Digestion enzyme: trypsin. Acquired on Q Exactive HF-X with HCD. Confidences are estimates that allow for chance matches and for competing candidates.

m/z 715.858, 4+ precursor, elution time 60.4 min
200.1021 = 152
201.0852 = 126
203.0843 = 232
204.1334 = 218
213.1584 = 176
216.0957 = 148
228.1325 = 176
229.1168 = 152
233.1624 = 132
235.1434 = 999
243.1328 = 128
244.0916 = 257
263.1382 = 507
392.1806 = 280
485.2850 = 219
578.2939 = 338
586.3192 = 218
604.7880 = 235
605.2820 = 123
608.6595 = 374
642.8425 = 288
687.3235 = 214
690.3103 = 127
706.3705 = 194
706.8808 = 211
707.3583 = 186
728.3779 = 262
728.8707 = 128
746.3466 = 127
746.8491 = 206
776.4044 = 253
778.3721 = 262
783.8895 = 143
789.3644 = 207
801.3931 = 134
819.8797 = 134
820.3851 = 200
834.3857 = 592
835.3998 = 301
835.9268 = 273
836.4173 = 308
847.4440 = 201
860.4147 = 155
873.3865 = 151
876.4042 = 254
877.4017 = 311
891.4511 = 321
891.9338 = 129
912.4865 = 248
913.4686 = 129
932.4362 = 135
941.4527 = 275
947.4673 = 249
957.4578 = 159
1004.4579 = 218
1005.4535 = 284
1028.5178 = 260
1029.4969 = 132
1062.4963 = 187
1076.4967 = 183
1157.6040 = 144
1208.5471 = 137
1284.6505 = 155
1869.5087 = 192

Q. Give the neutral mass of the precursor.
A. 2859.403 Da, found by subtracting 1.00728 from the m/z and multiplying the difference by 4.

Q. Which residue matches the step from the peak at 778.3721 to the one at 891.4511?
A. Taking the difference yields 113.0790, in agreement with leucine or isoleucine (L/I), residue mass 113.0841.

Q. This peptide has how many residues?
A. 26 residues in total.

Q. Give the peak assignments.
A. {"203.0843": "b2", "204.1334": "y2", "578.2939": "y5", "687.3235": "b7", "690.3103": "y6-NH3", "728.3779": "y13(2+)", "746.8491": "b14(2+)", "778.3721": "y7", "783.8895": "y14-NH3(2+)", "834.3857": "b8", "835.9268": "y15(2+)", "860.4147": "b16(2+)", "891.4511": "y8", "947.4673": "b9", "957.4578": "y17(2+)", "1028.5178": "y9", "1062.4963": "b10"}

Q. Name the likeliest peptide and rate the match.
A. MAAERGAFIDQSQSLNIHIAEPNYGK (99%)

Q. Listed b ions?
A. b2, b7, b8, b9, b10, b14 and b16.

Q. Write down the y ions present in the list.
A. y2, y5, y7, y8, y9, y13, y15 and y17.

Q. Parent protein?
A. Ribonucleoside-diphosphate reductase large subunit (RRM1, P23921), residues 694 to 719.